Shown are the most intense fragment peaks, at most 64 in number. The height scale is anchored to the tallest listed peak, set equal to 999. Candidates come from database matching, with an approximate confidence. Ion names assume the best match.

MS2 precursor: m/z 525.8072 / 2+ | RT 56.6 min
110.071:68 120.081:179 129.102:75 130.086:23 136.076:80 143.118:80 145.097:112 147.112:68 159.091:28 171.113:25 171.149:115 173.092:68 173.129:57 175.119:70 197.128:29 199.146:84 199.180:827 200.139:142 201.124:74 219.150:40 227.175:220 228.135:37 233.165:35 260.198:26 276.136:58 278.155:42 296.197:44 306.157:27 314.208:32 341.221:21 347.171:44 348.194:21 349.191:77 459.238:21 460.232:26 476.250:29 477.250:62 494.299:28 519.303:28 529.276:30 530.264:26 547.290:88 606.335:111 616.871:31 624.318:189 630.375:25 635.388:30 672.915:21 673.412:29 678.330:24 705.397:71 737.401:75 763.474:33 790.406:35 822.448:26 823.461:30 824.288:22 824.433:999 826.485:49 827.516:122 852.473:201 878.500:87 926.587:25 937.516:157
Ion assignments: 147.112: y1+ +K | 278.155: y2+ +M | 349.191: y3+ +A | 477.250: y4+ +Q | 624.318: y5+ +F | 737.401: y6+ +L | 824.433: y7+ +S | 937.516: y8+ +I | 227.175: b2+ +II | 314.208: b3+ +S | 129.102: y1-H2O+ | 130.086: y1-NH3+ | 459.238: y4-H2O+ | 296.197: b3-H2O+ | 199.180: a2+ | 173.129: int IS-CO | 201.124: int IS | 276.136: int FQ | 347.171: int FQA | 348.194: int SLF | 476.250: int SLFQ | 120.081: F immonium
Ranked matches:
- IISLFQAMK (99%)
Monoisotopic mass: 1049.5943 Da | Precursor error: +5.2 ppm | Intensity explained: 60% | Bonds covered: 8 of 8 | Residues whose order the peaks leave open: none

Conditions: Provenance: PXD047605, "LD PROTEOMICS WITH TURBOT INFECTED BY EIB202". Sample origin: Scophthalmus maximus. Liver homogenised in sucrose buffer, lipid droplets purified by ultracentrifugation and washing, proteins extracted; 4D label-free LC-MS/MS on Q Exactive HF. Sample conditions: material: liver lipid droplets; time: 48 hours post-injection; treatment: PBS injection (control). Digested with trypsin. Data were collected with HCD fragmentation on Q Exactive HF.